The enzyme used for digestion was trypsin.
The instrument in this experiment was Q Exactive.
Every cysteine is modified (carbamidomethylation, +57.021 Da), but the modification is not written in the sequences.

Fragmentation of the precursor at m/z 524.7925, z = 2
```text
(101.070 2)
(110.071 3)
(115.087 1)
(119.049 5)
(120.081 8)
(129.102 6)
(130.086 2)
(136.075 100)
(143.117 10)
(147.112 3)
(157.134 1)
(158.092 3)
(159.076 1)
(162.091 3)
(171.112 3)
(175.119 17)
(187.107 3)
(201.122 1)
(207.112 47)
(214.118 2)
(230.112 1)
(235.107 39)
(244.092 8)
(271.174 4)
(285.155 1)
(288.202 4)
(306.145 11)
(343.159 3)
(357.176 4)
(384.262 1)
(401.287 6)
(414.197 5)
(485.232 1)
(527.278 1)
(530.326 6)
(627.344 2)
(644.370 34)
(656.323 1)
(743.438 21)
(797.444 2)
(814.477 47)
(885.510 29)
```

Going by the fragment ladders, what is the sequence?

The precursor m/z of 524.7925 at charge 2+ translates to a neutral mass of 1047.570 Da.

Reading the y ions from the C-terminus, with water plus a proton (19.018) as the start:
y1 175.119: +156.101 = R
y2 288.202: +113.083 = L/I
y3 401.287: +113.085 = L/I
y4 530.326: +129.039 = E
y5 644.370: +114.044 = N
y6 743.438: +99.068 = V
y7 814.477: +71.039 = A
y8 885.510: +71.033 = A
What remains between the final y ion and the whole peptide (MH+)? 163.07 = Y

Reading from the N-terminal end, the b series starts at a proton (1.007):
b2 235.107: +234.100 = a gap (could be A + Y, or F + S, or H + P, in either order)
b3 306.145: +71.038 = A

Peptide: YAAVNEILR | calculated mass: 1047.571 Da. The steps do not tell L from I, so the letters chosen there are not shown by the ladders.

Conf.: 99%
Ions assigned: imm Y (136.075); int(AV-CO) (143.117); y1-NH3+ (158.092); int(AV) (171.112); y1+ (175.119); a2+ (207.112); int(VN) (214.118); b2+ (235.107); int(NE) (244.092); y2-NH3+ (271.174); int(AVN) (285.155); y2+ (288.202); b3+ (306.145); int(VNE) (343.159); int(NEI) (357.176); y3-NH3+ (384.262); y3+ (401.287); int(AVNE) (414.197); y4+ (530.326); y5-NH3+ (627.344); y5+ (644.370); y6+ (743.438); y7-NH3+ (797.444); y7+ (814.477); y8+ (885.510)